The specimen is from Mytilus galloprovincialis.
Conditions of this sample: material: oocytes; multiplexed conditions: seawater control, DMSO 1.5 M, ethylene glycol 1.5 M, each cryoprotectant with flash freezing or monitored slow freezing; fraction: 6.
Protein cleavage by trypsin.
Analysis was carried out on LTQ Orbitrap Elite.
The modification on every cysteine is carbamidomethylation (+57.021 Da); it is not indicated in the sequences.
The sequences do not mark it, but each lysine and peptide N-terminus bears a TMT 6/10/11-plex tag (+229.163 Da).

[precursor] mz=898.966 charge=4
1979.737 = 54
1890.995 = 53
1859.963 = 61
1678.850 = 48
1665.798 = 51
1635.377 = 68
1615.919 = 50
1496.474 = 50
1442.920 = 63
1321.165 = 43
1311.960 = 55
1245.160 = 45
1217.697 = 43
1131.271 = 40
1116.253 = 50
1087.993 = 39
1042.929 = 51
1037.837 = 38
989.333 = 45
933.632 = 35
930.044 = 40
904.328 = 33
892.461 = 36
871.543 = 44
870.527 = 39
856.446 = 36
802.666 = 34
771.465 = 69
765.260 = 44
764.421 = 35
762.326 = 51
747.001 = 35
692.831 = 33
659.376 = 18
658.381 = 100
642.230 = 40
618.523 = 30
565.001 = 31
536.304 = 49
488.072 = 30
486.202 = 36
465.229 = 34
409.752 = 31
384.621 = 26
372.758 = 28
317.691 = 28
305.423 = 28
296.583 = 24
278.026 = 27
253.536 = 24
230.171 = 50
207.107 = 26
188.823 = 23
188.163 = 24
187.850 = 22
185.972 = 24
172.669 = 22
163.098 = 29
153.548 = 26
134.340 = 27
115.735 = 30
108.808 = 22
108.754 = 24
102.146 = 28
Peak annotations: 536.304 = y2; 764.421 = y4; 892.461 = y5; 658.381 = b4; 771.465 = b5; 870.527 = b6; 230.171 = whole tag
Potential peptides:
  TPVMLVCFAGTPLTGQVDNLDELQDICK: 60%
Measured neutral mass: 3591.835 Da